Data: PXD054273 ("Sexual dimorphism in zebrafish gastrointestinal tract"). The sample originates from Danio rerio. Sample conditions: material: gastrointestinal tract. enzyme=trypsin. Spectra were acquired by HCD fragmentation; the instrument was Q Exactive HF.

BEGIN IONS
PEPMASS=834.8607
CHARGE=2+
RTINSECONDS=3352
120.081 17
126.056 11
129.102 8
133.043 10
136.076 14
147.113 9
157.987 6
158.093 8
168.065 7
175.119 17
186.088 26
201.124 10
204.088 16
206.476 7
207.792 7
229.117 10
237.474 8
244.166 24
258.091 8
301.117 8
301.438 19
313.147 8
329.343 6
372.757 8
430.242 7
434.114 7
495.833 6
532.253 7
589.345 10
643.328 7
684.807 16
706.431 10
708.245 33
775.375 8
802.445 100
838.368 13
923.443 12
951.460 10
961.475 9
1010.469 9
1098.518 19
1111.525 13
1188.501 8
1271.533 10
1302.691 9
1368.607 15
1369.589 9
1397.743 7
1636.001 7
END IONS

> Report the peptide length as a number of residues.
The peptide has 14 residues.

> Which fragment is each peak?
y1-H2O at 129.102, immonium C(cam) at 133.043, immonium Y at 136.076, y1 at 147.113, a2 at 158.093, b2 at 186.088, y2 at 244.166, b3 at 301.117, y3 at 430.242, y11(2+) at 684.807, y7 at 923.443, y8 at 1010.469, y9 at 1111.525, y10 at 1271.533, y11 at 1368.607

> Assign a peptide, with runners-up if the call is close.
NADPC[Carbamidomethyl]TSYGC[Carbamidomethyl]LWPK
How sure: confident
Close rivals: none in contention

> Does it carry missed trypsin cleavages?
Count: 0.

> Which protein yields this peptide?
Metalloendopeptidase (c6ast3, A0AB32TRG5), residues 58 to 71.

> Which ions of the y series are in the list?
y1, y2, y3, y7, y8, y9, y10 and y11.

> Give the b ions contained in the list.
b2 and b3.